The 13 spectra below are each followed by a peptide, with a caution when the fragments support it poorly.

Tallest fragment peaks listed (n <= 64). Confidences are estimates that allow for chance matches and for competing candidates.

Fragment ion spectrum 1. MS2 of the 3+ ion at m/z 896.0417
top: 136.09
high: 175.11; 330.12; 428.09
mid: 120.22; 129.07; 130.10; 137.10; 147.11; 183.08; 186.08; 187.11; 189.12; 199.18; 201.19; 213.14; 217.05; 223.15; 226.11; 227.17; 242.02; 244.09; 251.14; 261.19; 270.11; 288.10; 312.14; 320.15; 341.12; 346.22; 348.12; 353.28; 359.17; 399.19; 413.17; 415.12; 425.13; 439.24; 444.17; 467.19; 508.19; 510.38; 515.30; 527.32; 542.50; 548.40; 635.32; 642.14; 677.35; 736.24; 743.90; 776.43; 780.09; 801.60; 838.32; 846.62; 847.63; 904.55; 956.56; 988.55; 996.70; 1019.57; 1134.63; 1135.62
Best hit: no peptide assigned

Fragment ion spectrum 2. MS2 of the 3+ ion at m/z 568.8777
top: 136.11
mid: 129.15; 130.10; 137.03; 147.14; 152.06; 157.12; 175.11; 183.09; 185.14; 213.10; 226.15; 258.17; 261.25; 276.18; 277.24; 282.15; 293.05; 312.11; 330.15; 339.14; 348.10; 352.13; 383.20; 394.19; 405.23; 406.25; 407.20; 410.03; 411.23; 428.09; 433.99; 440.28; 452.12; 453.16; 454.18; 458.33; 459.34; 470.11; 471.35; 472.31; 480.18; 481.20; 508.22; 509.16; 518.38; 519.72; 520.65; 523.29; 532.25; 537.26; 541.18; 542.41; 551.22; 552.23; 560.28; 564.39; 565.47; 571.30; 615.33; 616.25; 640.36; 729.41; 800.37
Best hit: S[+79.9663]PDTSAYCYETMEK
Confidence: 45%
Other candidates: SPDT[+79.9663]SAYCYETMEK, 20%; SPDTS[+79.9663]AYCYETMEK, 15%; SPDTSAY[+79.9663]CYETMEK, 15%
These differ only in where the modification sits.
Marked peaks, assuming the first: 129.15 y1-H2O; 136.11 imm Y; 147.14 y1; 258.17 y2-H2O; 276.18 y2; 282.15 b3-H3PO4; 352.13 a3; 383.20 b4-H3PO4; 407.20 y3; 452.12 y7++; 470.11 b5-H3PO4; 508.22 y4; 509.16 y4 isotope; 541.18 b6-H3PO4; 800.37 y6

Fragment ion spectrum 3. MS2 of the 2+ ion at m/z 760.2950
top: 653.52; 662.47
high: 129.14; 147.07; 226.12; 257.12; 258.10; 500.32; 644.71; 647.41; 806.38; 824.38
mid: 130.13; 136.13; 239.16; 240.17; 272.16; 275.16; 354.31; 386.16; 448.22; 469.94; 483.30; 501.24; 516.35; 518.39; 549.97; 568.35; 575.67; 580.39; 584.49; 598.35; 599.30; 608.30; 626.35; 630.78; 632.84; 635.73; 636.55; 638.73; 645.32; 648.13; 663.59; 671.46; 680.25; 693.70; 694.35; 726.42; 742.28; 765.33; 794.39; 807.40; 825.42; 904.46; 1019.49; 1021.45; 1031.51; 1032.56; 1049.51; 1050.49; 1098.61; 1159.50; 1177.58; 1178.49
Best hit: S[+79.9663]SS[+79.9663]SERPEPQQK
Confidence: 40%
Other candidates: SS[+79.9663]S[+79.9663]SERPEPQQK, 35%; S[+79.9663]S[+79.9663]SSERPEPQQK, 15%; S[+79.9663]SSS[+79.9663]ERPEPQQK, 5%
These differ only in where the modification sits.
Marked peaks, assuming the first: 129.14 y1-H2O; 147.07 y1; 257.12 y2-H2O; 275.16 y2; 386.16 y3-NH3; 483.30 y4-NH3; 500.32 y4; 501.24 y4 isotope; 549.97 y9++; 584.49 y10-H3PO4++; 726.42 y6; 794.39 b6; 1019.49 b9-H3PO4; 1098.61 y9

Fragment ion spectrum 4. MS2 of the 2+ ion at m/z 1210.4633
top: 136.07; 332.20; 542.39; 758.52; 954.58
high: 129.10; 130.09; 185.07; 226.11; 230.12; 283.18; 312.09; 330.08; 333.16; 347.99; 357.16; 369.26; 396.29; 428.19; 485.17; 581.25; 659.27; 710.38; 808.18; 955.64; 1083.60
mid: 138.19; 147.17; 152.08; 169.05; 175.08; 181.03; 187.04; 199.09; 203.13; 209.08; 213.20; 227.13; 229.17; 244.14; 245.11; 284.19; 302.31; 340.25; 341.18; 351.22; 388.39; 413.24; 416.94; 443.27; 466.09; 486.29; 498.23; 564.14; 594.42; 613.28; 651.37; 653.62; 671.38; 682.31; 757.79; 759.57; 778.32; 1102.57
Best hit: no reliable match

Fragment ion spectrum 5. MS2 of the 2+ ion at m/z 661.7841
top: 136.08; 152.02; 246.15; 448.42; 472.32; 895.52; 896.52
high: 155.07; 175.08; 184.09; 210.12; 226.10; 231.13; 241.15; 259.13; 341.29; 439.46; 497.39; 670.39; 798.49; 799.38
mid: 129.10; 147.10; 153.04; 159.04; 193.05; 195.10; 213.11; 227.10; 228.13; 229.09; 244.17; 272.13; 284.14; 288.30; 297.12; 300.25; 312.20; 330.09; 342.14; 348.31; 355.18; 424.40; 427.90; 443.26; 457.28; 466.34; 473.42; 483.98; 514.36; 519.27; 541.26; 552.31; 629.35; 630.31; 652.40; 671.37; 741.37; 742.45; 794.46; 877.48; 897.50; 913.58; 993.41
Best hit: EEAPGAES[+79.9663]PSLR
Confidence: 98%
Precursor mass error: -1.1 ppm
Share of listed intensity explained: 45%
Cleavages seen: 5 of 11
Order taken from the database: P4-S8, P9-S10
Marked peaks: 175.08 y1; 231.13 a2; 241.15 b2-H2O; 259.13 b2; 288.30 y2; 312.20 b3-H2O; 330.09 b3; 448.42 y9-H3PO4++; 466.34 b5-H2O; 472.32 y4; 473.42 y4 isotope; 483.98 y10-H3PO4++ or b5; 497.39 y9++; 541.26 y5-H3PO4; 670.39 y6-H3PO4; 671.37 y6-H3PO4 isotope; 741.37 y7-H3PO4; 742.45 y7-H3PO4 isotope; 798.49 y8-H3PO4; 799.38 y8-H3PO4 isotope; 895.52 y9-H3PO4; 993.41 y9

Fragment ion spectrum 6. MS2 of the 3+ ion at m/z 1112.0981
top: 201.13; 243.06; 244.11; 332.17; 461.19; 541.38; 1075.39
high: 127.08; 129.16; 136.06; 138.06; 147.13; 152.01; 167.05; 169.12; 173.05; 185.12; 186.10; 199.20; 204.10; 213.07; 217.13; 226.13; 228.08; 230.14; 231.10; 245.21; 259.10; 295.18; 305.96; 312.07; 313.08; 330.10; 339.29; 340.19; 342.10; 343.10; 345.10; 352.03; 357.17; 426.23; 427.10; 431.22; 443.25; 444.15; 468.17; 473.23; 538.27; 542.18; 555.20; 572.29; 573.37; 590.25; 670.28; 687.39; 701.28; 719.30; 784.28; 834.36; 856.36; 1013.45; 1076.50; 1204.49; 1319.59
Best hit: unidentified

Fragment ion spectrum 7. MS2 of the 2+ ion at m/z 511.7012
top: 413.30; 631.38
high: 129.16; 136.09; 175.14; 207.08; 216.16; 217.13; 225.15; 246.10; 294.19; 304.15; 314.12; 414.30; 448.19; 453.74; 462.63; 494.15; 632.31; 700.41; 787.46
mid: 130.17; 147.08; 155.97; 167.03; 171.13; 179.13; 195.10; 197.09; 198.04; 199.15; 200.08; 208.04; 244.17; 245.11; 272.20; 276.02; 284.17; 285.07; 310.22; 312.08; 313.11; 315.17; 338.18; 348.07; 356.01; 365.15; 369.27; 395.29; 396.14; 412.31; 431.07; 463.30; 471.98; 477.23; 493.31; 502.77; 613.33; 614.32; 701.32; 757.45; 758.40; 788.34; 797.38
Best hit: HSS[+79.9663]PTEER
Confidence: 90%
Other candidates: HSSPT[+79.9663]EER, 5%
These differ only in where the modification sits.
Precursor mass error: +1.2 ppm
Share of listed intensity explained: 32%
Cleavages seen: 4 of 7
Order taken from the database: H1-S2, P4-E6
Marked peaks, assuming the first: 175.14 y1; 197.09 a2; 207.08 b2-H2O; 225.15 b2; 294.19 b3-H3PO4; 304.15 y2; 462.63 p-H3PO4++; 502.77 p-H2O++; 631.38 y5; 632.31 y5 isotope; 700.41 y6-H3PO4; 787.46 y7-H3PO4; 788.34 y7-H3PO4 isotope

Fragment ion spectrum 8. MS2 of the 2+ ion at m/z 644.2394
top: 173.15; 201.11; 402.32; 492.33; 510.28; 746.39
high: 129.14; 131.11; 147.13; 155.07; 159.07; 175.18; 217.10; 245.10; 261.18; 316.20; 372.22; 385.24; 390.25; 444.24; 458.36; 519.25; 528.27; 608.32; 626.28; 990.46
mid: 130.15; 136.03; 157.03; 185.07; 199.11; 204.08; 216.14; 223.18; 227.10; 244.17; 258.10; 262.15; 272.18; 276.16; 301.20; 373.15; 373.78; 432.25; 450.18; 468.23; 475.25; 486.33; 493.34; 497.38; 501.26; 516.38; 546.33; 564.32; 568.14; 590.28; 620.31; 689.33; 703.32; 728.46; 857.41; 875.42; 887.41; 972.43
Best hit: SAGSPSS[+79.9663]DQDEK
Confidence: 55%
Other candidates: SAGSPS[+79.9663]SDQDEK, 25%; SAGS[+79.9663]PSSDQDEK, 15%
These differ only in where the modification sits.
Marked peaks, assuming the first: 129.14 y1-H2O; 131.11 a2; 147.13 y1; 159.07 b2; 216.14 b3; 258.10 y2-H2O; 276.16 y2; 372.22 a5; 444.24 y8-H3PO4++; 501.26 y4-H2O; 519.25 y4; 703.32 y6-H3PO4; 887.41 y8-H3PO4

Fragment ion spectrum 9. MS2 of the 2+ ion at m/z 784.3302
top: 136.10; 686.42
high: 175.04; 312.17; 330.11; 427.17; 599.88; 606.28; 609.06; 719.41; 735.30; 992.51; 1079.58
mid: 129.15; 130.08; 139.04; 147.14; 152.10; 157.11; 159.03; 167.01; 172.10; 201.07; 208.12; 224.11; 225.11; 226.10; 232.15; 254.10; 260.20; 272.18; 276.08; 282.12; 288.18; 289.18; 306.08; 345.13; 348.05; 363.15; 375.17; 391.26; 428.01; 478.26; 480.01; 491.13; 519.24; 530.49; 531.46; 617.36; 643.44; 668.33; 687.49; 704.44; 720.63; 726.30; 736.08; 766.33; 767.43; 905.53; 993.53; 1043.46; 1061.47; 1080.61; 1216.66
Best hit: S[+79.9663]PSHSSWLSTEGGR
Confidence: 80%
Other candidates: SPS[+79.9663]HSSWLSTEGGR, 15%
These differ only in where the modification sits.
Marked peaks, assuming the first: 157.11 y1-H2O; 159.03 imm W; 167.01 b2-H3PO4; 175.04 y1; 232.15 y2; 254.10 b3-H3PO4; 272.18 y3-NH3; 289.18 y3; 391.26 b4-H3PO4; 478.26 b5-H3PO4; 519.24 y5; 606.28 y6; 609.06 y11++; 643.44 y12-H2O++; 719.41 y7; 735.30 p-H3PO4++; 905.53 y8; 992.51 y9; 993.53 y9 isotope; 1079.58 y10; 1080.61 y10 isotope; 1216.66 y11

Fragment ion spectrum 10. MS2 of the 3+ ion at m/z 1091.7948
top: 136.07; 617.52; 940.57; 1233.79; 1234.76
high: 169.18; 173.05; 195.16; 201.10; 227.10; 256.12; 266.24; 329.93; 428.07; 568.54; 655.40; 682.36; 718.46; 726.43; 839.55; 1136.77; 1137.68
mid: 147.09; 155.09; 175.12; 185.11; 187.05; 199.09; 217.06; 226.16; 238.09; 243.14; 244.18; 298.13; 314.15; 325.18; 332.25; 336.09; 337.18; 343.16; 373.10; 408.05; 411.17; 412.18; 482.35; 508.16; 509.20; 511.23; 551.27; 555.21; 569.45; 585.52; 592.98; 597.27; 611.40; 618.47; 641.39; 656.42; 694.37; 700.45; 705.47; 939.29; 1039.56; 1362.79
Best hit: AEPAS[+79.9663]PDS[+79.9663]PKGSS[+79.9663]ETETEPPVTLASGPAPAR
Confidence: 20%
Other candidates: AEPAS[+79.9663]PDS[+79.9663]PKGS[+79.9663]SETETEPPVTLASGPAPAR, 20%; AEPAS[+79.9663]PDS[+79.9663]PKGSSET[+79.9663]ETEPPVTLASGPAPAR, 15%; AEPAS[+79.9663]PDS[+79.9663]PKGSSETET[+79.9663]EPPVTLASGPAPAR, 5%
These differ only in where the modification sits.
Marked peaks, assuming the first: 173.05 a2; 175.12 y1; 201.10 b2; 298.13 b3; 343.16 y3; 511.23 y5; 568.54 y6; 569.45 y6 isotope; 617.52 y13++; 655.40 y7; 656.42 y7 isotope; 726.43 y8; 839.55 y9; 940.57 y10; 1136.77 y12; 1137.68 y12 isotope; 1233.79 y13; 1234.76 y13 isotope; 1362.79 y14

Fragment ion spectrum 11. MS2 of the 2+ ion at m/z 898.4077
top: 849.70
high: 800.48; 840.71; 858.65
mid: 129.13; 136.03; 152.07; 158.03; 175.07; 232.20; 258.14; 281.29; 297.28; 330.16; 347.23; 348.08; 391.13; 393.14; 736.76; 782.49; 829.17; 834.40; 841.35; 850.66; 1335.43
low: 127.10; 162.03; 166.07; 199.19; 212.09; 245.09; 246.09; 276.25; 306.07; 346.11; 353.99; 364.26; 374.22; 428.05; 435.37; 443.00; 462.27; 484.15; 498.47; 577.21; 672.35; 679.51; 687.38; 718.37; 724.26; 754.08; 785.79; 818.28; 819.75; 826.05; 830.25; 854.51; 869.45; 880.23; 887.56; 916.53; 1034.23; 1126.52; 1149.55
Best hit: no reliable match

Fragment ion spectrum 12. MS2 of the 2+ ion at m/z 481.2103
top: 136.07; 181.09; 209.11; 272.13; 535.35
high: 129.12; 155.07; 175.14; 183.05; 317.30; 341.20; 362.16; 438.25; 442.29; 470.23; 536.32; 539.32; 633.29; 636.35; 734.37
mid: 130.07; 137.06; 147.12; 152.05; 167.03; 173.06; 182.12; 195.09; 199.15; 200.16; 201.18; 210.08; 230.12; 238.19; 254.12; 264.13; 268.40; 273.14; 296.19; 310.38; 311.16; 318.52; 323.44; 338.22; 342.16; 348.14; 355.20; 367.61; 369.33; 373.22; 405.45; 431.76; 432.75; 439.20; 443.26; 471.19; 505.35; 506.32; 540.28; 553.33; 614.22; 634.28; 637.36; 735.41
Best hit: EAQPPS[+79.9663]PR
Confidence: 99%
Precursor mass error: -0.6 ppm
Share of listed intensity explained: 30%
Cleavages seen: 3 of 7
Order taken from the database: E1-Q3, P4-S6
Marked peaks: 173.06 a2; 175.14 y1; 183.05 b2-H2O; 254.12 y2-H2O; 272.13 y2; 311.16 b3-H2O; 317.30 y5++; 341.20 y3-H3PO4; 438.25 y4-H3PO4; 505.35 b5-H2O; 535.35 y5-H3PO4; 633.29 y5; 634.28 y5 isotope; 734.37 y7-H3PO4; 735.41 y7-H3PO4 isotope

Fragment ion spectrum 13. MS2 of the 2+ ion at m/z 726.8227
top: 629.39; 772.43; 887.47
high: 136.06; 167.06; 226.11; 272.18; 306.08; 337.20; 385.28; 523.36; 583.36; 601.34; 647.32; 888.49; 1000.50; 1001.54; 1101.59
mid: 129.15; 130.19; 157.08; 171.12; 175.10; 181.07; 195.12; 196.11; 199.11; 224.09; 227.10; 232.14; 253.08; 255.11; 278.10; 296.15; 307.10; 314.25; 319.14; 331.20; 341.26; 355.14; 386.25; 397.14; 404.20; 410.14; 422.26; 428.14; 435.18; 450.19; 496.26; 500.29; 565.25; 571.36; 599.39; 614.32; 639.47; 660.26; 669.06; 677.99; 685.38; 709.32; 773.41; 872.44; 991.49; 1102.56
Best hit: SS[+79.9663]PTLDSANDLPR
Confidence: 65%
Other candidates: S[+79.9663]SPTLDSANDLPR, 30%
These differ only in where the modification sits.
Marked peaks, assuming the first: 157.08 b2-H3PO4; 175.10 y1; 255.11 b2; 272.18 y2; 355.14 b4-H3PO4; 385.28 y3; 386.25 y3 isotope; 435.18 b4-H2O; 500.29 y4; 583.36 b6-H3PO4; 614.32 y5; 677.99 p-H3PO4++; 685.38 y6; 772.43 y7; 773.41 y7 isotope; 887.47 y8; 888.49 y8 isotope; 1000.50 y9; 1001.54 y9 isotope; 1101.59 y10; 1102.56 y10 isotope

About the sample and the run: The sample was taken from Mus musculus. Measurements were performed with Orbitrap Fusion Lumos as the instrument. MS2 resolution: low (0.5 m/z tolerance).